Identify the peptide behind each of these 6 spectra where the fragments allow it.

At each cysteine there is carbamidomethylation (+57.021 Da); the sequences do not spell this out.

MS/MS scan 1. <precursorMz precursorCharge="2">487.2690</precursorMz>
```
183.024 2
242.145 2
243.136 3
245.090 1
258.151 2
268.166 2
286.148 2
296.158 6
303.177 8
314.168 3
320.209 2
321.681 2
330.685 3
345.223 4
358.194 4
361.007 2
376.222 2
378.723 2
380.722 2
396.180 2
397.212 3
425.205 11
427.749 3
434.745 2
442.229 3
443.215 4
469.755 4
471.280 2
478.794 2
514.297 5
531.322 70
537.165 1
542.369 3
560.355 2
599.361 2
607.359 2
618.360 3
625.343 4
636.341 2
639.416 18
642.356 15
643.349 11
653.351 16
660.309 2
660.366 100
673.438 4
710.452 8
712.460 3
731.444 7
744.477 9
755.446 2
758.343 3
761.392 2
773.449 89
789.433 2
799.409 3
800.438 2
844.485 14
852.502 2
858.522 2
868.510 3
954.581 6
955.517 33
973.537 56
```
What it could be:
  EALEAAK(hib)R | 0.85
Residues whose order the peaks leave open: A5-K7
Fragment annotation: b3-18 = 296.158 | b3 = 314.168 | y5-18^2 = 321.681 | y5^2 = 330.685 | b4-18 = 425.205 | b4 = 443.215 | y4-17 = 514.297 | y4 = 531.322 | y5-18 = 642.356 | y5 = 660.366 | y6-18 = 755.446 | y6 = 773.449 | b7 = 799.409 | y7 = 844.485

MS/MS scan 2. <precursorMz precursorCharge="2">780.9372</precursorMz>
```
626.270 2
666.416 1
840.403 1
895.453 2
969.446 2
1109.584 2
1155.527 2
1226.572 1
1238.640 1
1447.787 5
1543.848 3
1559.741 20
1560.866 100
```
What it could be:
  LPLQK(hib)ATQEFTAK | 0.40
Fragment annotation: b5 = 666.416 | y8 = 895.453 | y9 = 1109.584 | y12 = 1447.787 | p = 1560.866

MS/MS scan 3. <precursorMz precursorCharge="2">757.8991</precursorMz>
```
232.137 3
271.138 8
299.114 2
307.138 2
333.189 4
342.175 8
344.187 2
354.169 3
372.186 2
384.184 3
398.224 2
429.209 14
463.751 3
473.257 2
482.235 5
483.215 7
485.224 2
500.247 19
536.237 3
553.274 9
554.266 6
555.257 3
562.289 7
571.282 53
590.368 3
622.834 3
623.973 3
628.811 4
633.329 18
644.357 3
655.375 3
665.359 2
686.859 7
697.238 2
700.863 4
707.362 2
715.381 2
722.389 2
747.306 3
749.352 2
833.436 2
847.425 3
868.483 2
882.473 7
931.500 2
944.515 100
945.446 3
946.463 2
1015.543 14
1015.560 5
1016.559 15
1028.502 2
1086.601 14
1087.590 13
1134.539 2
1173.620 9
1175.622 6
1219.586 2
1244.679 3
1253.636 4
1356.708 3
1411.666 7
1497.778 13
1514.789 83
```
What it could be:
  AAQASAAPK(hib)AGTATGR | 0.90
Residues whose order the peaks leave open: P8-K9, G11-A13, G15-R16
Fragment annotation: y2 = 232.137 | b3 = 271.138 | y3 = 333.189 | b4 = 342.175 | b5 = 429.209 | y9-18^2 = 463.751 | b6-18 = 482.235 | b6-17 = 483.215 | b6 = 500.247 | b7-18 = 553.274 | b7-17 = 554.266 | y6 = 562.289 | b7 = 571.282 | y13^2 = 622.834 | y7 = 633.329 | y14^2 = 686.859 | y15^2 = 722.389 | b9 = 882.473 | y9 = 944.515 | y10 = 1015.560 | y11 = 1086.601 | y12 = 1173.620 | y13 = 1244.679 | p = 1514.789

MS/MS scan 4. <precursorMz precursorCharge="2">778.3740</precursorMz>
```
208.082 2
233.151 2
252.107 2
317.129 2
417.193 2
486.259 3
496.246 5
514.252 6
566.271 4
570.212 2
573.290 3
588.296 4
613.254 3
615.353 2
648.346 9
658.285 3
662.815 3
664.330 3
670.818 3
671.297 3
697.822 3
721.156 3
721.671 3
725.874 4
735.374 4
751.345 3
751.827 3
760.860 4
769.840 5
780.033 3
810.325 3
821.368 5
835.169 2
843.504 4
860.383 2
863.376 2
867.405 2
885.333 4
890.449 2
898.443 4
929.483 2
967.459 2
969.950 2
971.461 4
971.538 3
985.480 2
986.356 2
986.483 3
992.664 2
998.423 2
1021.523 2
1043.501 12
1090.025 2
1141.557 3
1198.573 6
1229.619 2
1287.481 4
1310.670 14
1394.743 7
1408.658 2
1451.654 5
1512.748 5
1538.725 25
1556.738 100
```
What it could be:
  EDIGVGSYSVCK(hib)R | 0.40
Fragment annotation: b5-18 = 496.246 | b5 = 514.252 | y4 = 648.346 | y5 = 735.374 | b8 = 821.368 | y6 = 898.443 | y7-18 = 967.459 | y7 = 985.480 | y9 = 1141.557 | y10 = 1198.573

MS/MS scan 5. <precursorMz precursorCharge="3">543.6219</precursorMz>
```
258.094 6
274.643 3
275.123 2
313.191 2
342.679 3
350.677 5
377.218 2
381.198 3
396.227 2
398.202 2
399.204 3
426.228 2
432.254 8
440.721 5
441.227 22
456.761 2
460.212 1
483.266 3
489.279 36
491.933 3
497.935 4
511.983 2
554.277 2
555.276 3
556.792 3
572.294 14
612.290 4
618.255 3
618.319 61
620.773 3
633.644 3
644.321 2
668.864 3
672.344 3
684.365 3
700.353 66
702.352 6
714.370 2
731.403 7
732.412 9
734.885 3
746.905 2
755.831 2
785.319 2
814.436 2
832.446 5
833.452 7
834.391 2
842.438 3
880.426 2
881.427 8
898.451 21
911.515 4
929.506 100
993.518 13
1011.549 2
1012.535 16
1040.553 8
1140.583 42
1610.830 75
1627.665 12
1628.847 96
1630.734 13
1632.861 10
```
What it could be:
  HHPSIQPTLEGGK(lac)R | 0.75
Fragment annotation: b2 = 275.123 | b6^2 = 350.677 | b7^2 = 399.204 | y3 = 432.254 | b8-18^2 = 440.721 | y4 = 489.279 | y13^3 = 497.935 | b5-18 = 554.277 | int(PTLEGG) = 555.276 | b5 = 572.294 | y5 = 618.319 | y12-18^2 = 668.864 | b6 = 700.353 | y6-17 = 714.370 | y6 = 731.403 | y7-18 = 814.436 | y7 = 832.446 | b8-18 = 880.426 | b8-17 = 881.427 | b8 = 898.451 | y8 = 929.506 | b9-18 = 993.518 | b9 = 1011.549 | y9-17 = 1040.553 | b10 = 1140.583 | p = 1628.847

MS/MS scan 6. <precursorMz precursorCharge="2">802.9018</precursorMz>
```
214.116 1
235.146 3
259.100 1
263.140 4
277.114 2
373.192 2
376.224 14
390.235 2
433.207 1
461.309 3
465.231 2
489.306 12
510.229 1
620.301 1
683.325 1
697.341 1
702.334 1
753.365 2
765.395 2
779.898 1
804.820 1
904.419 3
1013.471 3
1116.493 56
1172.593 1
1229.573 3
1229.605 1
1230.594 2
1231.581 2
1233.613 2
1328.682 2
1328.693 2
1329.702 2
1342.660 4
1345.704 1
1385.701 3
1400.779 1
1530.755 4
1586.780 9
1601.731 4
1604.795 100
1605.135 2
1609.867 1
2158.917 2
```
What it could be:
  VYLLPDGREEGVGGSG | 0.99
Residues whose order the peaks leave open: G7-E10, G14-S15
Fragment annotation: a2 = 235.146 | y4-18 = 259.100 | b2 = 263.140 | y4 = 277.114 | b3 = 376.224 | y6 = 433.207 | a4 = 461.309 | b4 = 489.306 | y11^2 = 510.229 | y15^2 = 753.365 | b15^2 = 765.395 | y10 = 904.419 | y12 = 1116.493 | b10 = 1172.593 | y13 = 1229.573 | b11 = 1229.605 | b12 = 1328.682 | y14 = 1342.660 | b13 = 1385.701 | p = 1604.795

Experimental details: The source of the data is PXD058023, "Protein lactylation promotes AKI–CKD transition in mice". The biological material was derived from Mus musculus. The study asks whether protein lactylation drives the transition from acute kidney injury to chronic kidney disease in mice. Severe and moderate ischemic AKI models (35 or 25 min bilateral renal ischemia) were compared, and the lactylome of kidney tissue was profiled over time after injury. The enzyme used for digestion was trypsin. Spectra from timsTOF Pro. Fragment m/z values are singly charged equivalents where a charge could be assigned, and as recorded otherwise.